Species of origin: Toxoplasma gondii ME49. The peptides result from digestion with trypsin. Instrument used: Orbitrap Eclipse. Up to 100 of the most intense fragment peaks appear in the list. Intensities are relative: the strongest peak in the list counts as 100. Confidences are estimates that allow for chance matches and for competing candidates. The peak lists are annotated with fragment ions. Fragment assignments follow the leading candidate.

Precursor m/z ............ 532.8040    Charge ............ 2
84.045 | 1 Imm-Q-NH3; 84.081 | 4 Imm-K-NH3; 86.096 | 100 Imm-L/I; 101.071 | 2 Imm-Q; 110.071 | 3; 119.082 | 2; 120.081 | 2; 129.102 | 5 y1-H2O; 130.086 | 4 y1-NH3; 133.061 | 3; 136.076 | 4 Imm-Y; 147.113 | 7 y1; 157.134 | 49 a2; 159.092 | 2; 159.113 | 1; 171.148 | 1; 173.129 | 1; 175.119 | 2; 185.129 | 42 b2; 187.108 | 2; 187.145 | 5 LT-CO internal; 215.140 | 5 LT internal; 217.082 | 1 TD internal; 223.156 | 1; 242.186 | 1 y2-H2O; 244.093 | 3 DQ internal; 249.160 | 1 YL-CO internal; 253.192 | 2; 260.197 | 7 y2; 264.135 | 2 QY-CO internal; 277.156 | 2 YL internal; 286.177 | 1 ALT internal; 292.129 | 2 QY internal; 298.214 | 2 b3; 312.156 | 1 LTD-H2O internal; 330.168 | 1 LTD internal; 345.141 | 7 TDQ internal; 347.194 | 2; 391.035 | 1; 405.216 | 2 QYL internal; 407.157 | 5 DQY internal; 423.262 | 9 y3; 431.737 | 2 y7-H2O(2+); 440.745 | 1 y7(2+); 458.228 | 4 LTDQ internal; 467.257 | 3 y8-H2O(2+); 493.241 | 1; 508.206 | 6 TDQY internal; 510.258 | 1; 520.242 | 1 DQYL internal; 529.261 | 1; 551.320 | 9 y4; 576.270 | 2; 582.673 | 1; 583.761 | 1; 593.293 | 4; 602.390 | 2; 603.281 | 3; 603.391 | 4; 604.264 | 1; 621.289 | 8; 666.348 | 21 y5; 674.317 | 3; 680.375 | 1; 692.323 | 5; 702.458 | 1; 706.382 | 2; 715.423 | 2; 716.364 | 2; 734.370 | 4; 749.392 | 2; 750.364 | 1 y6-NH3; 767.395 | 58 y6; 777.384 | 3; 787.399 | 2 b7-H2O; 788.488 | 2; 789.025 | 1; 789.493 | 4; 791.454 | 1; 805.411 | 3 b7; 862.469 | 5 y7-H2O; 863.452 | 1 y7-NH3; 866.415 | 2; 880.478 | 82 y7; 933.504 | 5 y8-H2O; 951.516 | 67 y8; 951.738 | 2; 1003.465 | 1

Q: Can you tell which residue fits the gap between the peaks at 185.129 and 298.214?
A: Gap: 113.085 | Match: leucine or isoleucine (L/I) | Residue mass: 113.084

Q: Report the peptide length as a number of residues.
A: Number of residues: 9.

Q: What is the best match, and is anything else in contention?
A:
- IALTDQYLK (confident)

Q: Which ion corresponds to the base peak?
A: m/z 86.096 is Imm-L/I: the immonium ion of leucine or isoleucine.

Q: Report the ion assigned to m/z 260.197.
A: m/z 260.197 represents y2, namely the last 2 residues (LK), charge 1+.